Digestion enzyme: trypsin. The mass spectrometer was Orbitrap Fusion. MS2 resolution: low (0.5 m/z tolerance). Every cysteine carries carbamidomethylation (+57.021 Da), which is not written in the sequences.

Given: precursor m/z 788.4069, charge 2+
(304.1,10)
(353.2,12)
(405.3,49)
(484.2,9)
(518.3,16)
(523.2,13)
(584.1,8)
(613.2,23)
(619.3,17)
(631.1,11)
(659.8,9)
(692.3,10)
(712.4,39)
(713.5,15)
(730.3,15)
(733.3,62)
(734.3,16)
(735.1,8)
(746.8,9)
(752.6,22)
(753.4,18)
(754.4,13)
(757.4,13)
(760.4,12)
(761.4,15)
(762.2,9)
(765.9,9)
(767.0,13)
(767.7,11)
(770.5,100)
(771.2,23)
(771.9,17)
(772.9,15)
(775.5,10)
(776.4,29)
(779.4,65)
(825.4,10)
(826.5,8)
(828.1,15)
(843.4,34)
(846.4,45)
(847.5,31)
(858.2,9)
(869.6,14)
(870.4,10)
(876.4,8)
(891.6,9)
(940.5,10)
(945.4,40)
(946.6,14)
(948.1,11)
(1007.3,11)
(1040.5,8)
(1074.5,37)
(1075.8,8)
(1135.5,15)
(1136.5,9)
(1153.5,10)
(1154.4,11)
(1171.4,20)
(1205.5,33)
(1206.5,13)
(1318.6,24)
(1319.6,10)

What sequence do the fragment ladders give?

The 2+ precursor ion, m/z 788.4069, has neutral mass 1574.799 Da.

For the y series, read from the C-terminus and start from water plus a proton (19.018):
y2 304.1: +285.1 = possibly E + R, or V + W (order not shown)
y3 405.3: +101.2 = T
y4 518.3: +113.0 = L/I
y5 619.3: +101.0 = T
y6 733.3: +114.0 = N
y7 846.4: +113.1 = L/I
y8 945.4: +99.0 = V
y9 1074.5: +129.1 = E
y10 1205.5: +131.0 = M
y11 1318.6: +113.1 = L/I
Taking the last y ion from MH+ leaves 257.2 = possibly A + W, or C(+57.02) + P, or E + K/Q, or R + T (order not shown)

b series, N-terminal residue first, counted from a proton (1.007):
b ion 631.1: +630.1 = a gap of unknown composition
b ion 730.3: +99.2 = V
b ion 843.4: +113.1 = L/I
b ion 1171.4: +328.0 = a gap of unknown composition
From: last b ion; to: whole peptide (MH+ - H2O); difference: 386.4 = a gap of unknown composition

The steps fix [gap 257.2]LMEVLNTLT[gap 285.1], where a mass stands for residues that they leave open. L is written for L/I.

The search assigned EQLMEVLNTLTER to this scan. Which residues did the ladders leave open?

Gap 257.2 -> EQ (257.101)
Gap 285.1 -> ER (285.144)
The whole peptide comes to 1574.797 Da, against 1574.799 measured.

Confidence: 0.99
Assigned peaks: 304.1 is y2+ | 353.2 is b3-H2O+ | 405.3 is y3+ | 484.2 is b4-H2O+ | 518.3 is y4+ | 613.2 is b5-H2O+ | 619.3 is y5+ | 631.1 is b5+ | 659.8 is y11++ | 730.3 is b6+ | 733.3 is y6+ | 734.3 is y6+ iso1 | 779.4 is parent-H2O++ | 825.4 is b7-H2O+ | 843.4 is b7+ | 846.4 is y7+ | 847.5 is y7+ iso1 | 945.4 is y8+ | 1040.5 is b9-H2O+ | 1074.5 is y9+ | 1153.5 is b10-H2O+ | 1154.4 is b10-NH3+ | 1171.4 is b10+ | 1205.5 is y10+ | 1206.5 is y10+ iso1 | 1318.6 is y11+ | 1319.6 is y11+ iso1